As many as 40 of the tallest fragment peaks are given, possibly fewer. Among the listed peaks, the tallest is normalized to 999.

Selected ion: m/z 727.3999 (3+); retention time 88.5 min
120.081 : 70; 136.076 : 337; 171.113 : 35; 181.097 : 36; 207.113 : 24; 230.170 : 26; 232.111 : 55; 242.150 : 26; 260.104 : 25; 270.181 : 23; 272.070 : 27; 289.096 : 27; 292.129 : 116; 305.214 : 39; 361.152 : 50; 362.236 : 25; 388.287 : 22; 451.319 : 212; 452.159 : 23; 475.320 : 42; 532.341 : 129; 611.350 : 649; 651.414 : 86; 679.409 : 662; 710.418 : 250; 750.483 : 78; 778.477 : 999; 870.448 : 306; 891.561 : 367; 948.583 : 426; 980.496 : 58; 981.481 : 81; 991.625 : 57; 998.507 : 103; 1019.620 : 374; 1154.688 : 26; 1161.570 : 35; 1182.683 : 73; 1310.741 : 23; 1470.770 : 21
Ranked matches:
#1 [TMTpro]-GLGFVLGAYQC[Carbamidomethyl]VC[Carbamidomethyl]K[TMTpro] 0.99
Molecular formula: C86[13C]14H160N20[15N]4O25S2 | Intensity explained: 96% | Bond coverage: 13 of 13 | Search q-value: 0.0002 | Protein: Metabotropic glycine receptor (Gpr158, D4A6L0) | Observed mass: 2179.178 Da | Order not fixed by the main ion series: none
Peak assignments: 120.081 imm(F), 136.076 imm(Y), 171.113 int LG, 232.111 int C[Carbamidomethyl]V-CO, 242.150 int LGA, 260.104 int C[Carbamidomethyl]V, 270.181 int VLG, 289.096 int QC[Carbamidomethyl], 292.129 int YQ, 305.214 tag ion, 362.236 b1, 451.319 y1, 452.159 int YQC[Carbamidomethyl], 475.320 b2, 532.341 b3, 611.350 y2, 651.414 a4, 679.409 b4, 710.418 y3, 750.483 a5, 778.477 b5, 870.448 y4, 891.561 b6, 948.583 b7, 981.481 y5-NH3, 991.625 a8, 998.507 y5, 1019.620 b8, 1154.688 a9, 1161.570 y6, 1182.683 b9, 1310.741 b10, 1470.770 b11

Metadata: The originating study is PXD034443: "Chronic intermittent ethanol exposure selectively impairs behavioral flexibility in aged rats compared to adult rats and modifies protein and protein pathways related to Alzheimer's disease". The biological source of the sample is Rattus norvegicus. Sample details: material: hippocampus; time: aged (70 weeks old at start); tmt mix: ethanol gavage and water gavage rats; fraction: 24. Proteolysis was carried out with trypsin. Measurements were performed with Q Exactive HF as the instrument.